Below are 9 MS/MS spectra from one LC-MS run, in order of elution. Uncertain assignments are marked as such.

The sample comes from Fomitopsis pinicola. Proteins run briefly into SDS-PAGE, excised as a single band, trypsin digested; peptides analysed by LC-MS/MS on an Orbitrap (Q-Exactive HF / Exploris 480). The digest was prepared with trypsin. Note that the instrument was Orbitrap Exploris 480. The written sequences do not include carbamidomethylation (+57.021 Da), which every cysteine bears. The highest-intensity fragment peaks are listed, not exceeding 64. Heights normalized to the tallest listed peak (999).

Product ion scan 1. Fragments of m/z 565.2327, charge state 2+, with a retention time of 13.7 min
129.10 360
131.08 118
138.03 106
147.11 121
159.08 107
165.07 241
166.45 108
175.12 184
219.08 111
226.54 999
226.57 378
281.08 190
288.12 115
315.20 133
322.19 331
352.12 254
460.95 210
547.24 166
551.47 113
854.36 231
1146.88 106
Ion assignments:
322.19 y2
854.36 y7
175.12 y1
Likeliest peptide: M[Oxidation]QSSDQDFR
Certainty: fairly high
Other candidates: -
Molecular formula: C44H68N14O19S | Mass error: +0.2 ppm | Intensity explained: 16%

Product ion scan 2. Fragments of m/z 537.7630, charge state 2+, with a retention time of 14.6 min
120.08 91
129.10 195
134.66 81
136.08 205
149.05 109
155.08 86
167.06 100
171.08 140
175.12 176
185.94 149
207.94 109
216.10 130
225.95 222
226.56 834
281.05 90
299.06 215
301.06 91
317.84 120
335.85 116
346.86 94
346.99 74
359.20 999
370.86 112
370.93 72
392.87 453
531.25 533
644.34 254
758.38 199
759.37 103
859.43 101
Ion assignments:
359.20 y3
531.25 y5
644.34 y6
758.38 y7
175.12 y1
216.10 b3
859.43 y8
Likeliest peptide: AGSTNLGDPSR
Certainty: high
Other candidates: -
Molecular formula: C42H71N15O18 | Mass error: +1.2 ppm | Intensity explained: 38%

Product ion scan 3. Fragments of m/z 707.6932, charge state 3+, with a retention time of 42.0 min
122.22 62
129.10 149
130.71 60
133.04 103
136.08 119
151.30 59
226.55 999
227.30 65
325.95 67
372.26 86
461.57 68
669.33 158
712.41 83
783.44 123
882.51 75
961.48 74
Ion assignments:
129.10 y1-H2O
783.44 b9
136.08 immonium Y
133.04 immonium C(cam)
372.26 y3
712.41 b8
882.51 b10
961.48 y19++
Likeliest peptide: KAGGVVEAAVCYSGDVADPKK
Certainty: fairly high
Other candidates: -
Molecular formula: C91H149N25O31S | Mass error: +0.3 ppm | Intensity explained: 35%

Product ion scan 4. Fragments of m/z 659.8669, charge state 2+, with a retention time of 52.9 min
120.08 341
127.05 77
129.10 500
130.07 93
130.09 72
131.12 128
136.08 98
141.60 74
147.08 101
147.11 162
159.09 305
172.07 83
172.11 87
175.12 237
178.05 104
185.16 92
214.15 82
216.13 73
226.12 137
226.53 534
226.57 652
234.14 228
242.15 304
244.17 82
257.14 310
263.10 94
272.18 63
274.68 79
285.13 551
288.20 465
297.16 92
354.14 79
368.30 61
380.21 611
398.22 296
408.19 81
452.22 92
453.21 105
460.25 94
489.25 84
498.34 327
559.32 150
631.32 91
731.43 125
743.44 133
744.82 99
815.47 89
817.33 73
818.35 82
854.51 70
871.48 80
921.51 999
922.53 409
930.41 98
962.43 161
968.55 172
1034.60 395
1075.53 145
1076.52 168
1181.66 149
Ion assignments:
921.51 y8
380.21 b3-H2O
285.13 b2
288.20 y2
1034.60 y9
120.08 immonium F
498.34 y4
257.14 a2
398.22 b3
175.12 y1
1181.66 y10
Likeliest peptide: HFIPNPDLPLR
Certainty: high
Other candidates: -
Molecular formula: C62H95N17O15 | Mass error: -0.1 ppm | Intensity explained: 40%

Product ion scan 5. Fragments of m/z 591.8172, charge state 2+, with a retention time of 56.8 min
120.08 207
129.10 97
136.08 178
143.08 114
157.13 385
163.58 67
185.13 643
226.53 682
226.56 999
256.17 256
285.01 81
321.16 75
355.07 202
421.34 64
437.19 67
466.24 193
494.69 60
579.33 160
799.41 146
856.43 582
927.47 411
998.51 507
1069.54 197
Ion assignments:
185.13 b2
856.43 y8
998.51 y10
927.47 y9
157.13 a2
256.17 b3
120.08 immonium F
1069.54 y11
466.24 y4
136.08 immonium Y
579.33 y5
799.41 y7
143.08 int. AA
Likeliest peptide: IAAAGGYISFGR
Certainty: high
Other candidates: -
Molecular formula: C54H83N15O15 | Mass error: +0.5 ppm | Intensity explained: 62%

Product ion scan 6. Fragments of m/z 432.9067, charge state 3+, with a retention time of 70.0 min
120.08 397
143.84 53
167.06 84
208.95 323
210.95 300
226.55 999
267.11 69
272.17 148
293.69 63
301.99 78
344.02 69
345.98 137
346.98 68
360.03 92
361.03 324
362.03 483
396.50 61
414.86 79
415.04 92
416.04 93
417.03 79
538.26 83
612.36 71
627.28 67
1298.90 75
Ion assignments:
120.08 immonium F
272.17 y2
538.26 b5
267.11 b2
Likeliest peptide: HEASIFNLLPR
Certainty: fairly high
Other candidates: -
Molecular formula: C59H93N17O16 | Mass error: -0.3 ppm | Intensity explained: 16%

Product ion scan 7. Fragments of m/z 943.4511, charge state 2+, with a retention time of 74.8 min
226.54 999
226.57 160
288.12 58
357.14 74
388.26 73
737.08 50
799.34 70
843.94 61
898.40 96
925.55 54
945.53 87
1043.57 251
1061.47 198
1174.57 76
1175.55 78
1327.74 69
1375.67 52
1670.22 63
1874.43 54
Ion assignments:
1061.47 y9
898.40 y8
1174.57 y10
799.34 y7
Likeliest peptide: [Gln->pyro-Glu]-QITGESILYVEGDDHAR
Certainty: fairly high
Other candidates: -
Molecular formula: C81H124N22O30 | Mass error: +1.2 ppm | Intensity explained: 17%

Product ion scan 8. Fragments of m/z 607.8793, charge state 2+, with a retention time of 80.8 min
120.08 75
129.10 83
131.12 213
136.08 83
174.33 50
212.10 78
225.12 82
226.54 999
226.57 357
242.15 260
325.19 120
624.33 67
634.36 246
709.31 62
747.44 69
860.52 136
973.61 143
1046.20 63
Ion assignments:
242.15 b2
634.36 y5
973.61 y8
860.52 y7
325.19 int. LPN
136.08 immonium Y
129.10 y1-H2O
225.12 b2-NH3
747.44 y6
Likeliest peptide: LQIILPNLYK
Certainty: fairly high
Other candidates: -
Molecular formula: C59H99N13O14 | Mass error: +0.5 ppm | Intensity explained: 38%

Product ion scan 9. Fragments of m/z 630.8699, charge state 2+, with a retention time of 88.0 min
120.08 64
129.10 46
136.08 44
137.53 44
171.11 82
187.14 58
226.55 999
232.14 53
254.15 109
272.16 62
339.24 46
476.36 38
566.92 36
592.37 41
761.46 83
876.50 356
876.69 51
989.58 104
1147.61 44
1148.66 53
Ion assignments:
254.15 b3-H2O
989.58 y8
171.11 b2
272.16 b3
136.08 immonium Y
Likeliest peptide: IGTKYEIPALR
Certainty: low
Other candidates: -